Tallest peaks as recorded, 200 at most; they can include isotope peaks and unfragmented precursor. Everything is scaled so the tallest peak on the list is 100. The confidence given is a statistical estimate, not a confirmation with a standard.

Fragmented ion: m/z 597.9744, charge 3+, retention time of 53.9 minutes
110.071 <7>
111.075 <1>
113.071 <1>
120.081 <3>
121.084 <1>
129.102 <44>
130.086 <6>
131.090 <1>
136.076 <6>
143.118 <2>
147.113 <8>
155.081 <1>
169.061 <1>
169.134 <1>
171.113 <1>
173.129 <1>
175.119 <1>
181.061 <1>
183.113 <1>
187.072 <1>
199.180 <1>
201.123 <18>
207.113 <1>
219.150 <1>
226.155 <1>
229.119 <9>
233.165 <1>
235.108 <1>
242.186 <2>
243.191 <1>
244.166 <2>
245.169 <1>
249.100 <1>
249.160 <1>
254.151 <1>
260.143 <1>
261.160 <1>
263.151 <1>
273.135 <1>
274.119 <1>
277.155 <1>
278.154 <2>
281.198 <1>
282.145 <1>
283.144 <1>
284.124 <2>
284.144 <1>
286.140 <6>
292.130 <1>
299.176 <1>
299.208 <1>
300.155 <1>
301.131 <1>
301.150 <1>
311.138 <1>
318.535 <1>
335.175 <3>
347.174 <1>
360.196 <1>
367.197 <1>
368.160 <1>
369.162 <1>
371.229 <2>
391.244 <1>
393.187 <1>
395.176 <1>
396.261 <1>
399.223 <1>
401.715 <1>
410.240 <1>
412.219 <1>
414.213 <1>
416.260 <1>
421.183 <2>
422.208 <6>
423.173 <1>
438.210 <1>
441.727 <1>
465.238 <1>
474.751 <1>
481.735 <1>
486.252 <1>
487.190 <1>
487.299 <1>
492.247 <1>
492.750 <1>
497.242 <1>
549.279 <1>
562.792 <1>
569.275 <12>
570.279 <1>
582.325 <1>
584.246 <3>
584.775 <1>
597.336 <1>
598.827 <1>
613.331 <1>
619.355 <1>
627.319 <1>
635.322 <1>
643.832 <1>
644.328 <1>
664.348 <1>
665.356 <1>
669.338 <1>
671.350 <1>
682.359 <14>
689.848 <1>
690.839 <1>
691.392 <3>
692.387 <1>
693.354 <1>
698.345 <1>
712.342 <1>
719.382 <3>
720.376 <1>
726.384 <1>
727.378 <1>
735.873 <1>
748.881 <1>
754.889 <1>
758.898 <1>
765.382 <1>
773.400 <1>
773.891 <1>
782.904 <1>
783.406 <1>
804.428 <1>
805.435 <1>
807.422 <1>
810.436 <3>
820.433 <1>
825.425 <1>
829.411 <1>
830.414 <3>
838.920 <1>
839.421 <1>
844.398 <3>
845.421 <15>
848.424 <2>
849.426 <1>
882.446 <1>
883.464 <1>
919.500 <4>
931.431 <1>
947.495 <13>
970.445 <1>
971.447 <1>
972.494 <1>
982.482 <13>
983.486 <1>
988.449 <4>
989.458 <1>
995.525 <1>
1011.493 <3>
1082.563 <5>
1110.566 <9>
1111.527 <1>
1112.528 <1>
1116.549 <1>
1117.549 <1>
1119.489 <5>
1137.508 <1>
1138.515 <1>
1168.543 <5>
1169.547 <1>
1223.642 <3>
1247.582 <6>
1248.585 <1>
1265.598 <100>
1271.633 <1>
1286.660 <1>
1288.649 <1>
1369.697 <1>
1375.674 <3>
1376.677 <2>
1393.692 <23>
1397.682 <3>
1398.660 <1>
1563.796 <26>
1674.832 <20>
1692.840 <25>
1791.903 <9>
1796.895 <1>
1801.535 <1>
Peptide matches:
- VEGLKPGEHYIFSGMK	99%
PTMs: none | Calculated mass: 1790.9025 Da | Precursor error: -0.7 ppm | Explained intensity: 86% | Backbone bonds with an ion: 15 of 15 | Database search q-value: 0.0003 | Residues whose order the peaks leave open: none
Ion assignments: 1265.598 y11 | 129.102 y1-H2O | 1563.796 y14 | 1692.840 y15 | 1393.692 y12 | 1674.832 y15-H2O | 201.123 a2 | 845.421 y7 | 682.359 y6 | 982.482 y8 | 947.495 b9 | 569.275 y5 | 1791.903 precursor | 1110.566 b10 | 229.119 b2 | 147.113 y1 | 110.071 imm(H) | 1247.582 y11-H2O | 286.140 b3 | 136.076 imm(Y) | 422.208 y4 | 130.086 y1-NH3 | 1082.563 a10 | 1168.543 y10 | 919.500 a9 | 120.081 imm(F) | 335.175 y3 | 584.246 PGEHY internal | 1223.642 b11 | 810.436 b8 | 1375.674 y12-H2O | 278.154 y2 | 242.186 LK internal | 371.229 a4 | 421.183 PGEH internal | 143.118 GL-CO internal | 284.124 PGE internal | 1376.677 y12-H2O isotope | 584.775 y10++ | 412.219 KPGE internal | 187.072 EG internal | 1111.527 y9 | 292.130 FSG internal | 300.155 EGL internal | 249.160 YI-CO internal | 399.223 b4 | 983.486 y8 isotope | 748.881 b14-H2O++ | 570.279 y5 isotope | 1248.585 y11-H2O isotope | 277.155 YI internal | 169.061 EG-H2O internal | 226.155 KP internal | 773.400 y14-H2O++ | 274.119 FSG-H2O internal | 664.348 y6-H2O | 299.208 GLK internal | 155.081 PG internal | 301.131 HY internal | 396.261 GLKP internal | 261.160 IF internal | 414.213 y7-H2O++ | 487.190 GEHY internal | 423.173 FSGM internal | 773.891 y14-NH3++ | 233.165 IF-CO internal | 207.113 FS-CO internal | 273.135 HY-CO internal | 121.084 imm(F) isotope | 260.143 y2-H2O | 171.113 GL internal | 1169.547 y10 isotope | 235.108 FS internal | 282.145 EGL-H2O internal | 665.356 y6-H2O isotope | 720.376 b13-H2O++ | 111.075 imm(H) isotope | 131.090 y1-NH3 isotope | 243.191 LK internal isotope | 1112.528 y9 isotope

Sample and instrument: Cleavage enzyme: trypsin. MS/MS acquired on Orbitrap Exploris 480.